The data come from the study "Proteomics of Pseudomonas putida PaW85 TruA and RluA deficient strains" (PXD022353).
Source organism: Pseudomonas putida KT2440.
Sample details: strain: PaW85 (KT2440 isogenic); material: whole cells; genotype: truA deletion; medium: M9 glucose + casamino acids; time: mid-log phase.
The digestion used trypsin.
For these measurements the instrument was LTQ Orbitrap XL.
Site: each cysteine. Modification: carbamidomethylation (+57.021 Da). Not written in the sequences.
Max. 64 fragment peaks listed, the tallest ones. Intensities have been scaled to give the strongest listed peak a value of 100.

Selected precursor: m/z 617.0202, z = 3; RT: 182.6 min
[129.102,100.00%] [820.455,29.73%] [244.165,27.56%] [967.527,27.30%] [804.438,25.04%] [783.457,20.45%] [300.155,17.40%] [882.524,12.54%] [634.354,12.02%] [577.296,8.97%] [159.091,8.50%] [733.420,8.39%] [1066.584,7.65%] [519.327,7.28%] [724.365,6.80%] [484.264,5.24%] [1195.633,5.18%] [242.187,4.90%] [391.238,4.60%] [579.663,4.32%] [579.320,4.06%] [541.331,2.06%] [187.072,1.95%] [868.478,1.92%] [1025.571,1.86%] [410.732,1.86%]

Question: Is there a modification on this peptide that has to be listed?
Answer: No modification to report.

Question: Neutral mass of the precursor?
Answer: The expression (m/z − 1.00728) × 3 evaluates to 1848.039 Da.

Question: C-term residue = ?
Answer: The residue is lysine (K).

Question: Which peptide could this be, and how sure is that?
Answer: LKGELLEVFSVDKFPK
Certainty: near certain, 99%

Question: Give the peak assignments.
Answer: y2 244.165 | y3 391.238 | y4 519.327 | y5 634.354 | y6 733.420 | y7 820.455 | y7 2+ 410.732 | y8 967.527 | y8 2+ 484.264 | y9 1066.584 | y10 1195.633 | y14 2+ 804.438 | y15 2+ 868.478 | y15 3+ 579.320 | b2 242.187 | b5 541.331 | b7 783.457 | b8 882.524 | y1-H2O 129.102 | internal GE 187.072 | internal GEL 300.155